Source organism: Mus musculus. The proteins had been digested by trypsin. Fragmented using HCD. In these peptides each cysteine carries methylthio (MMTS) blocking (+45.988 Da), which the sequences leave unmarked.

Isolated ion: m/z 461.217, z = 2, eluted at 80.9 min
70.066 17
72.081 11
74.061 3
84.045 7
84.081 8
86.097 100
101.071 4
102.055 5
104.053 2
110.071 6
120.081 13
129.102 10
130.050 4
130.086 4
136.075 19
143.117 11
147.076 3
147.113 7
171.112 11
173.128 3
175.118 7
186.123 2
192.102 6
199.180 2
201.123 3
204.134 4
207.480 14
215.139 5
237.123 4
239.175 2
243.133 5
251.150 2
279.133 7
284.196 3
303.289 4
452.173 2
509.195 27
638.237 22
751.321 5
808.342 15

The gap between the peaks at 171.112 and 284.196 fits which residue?
Measured gap 113.084 versus residue mass 113.084: a match to leucine or isoleucine (L/I).

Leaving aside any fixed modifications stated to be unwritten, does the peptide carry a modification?
None to report.

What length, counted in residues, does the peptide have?
The peptide is 8 residues long.

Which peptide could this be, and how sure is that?
LGLEGCQR, probability 0.99

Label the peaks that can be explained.
86.097 [L/I immonium], 509.195 [y4], 638.237 [y5], 808.342 [y7], 171.112 [b2], 143.117 [a2], 84.045 [E-H2O immonium], 175.118 [y1], 751.321 [y6], 215.139 [internal LE-CO], 102.055 [E immonium], 243.133 [internal LE], 101.071 [Q immonium], 284.196 [b3], 452.173 [y3]

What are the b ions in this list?
b2 and b3.

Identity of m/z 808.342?
The ion at m/z 808.342 is y7, corresponding to the last 7 residues (GLEGCQR), charge 1+.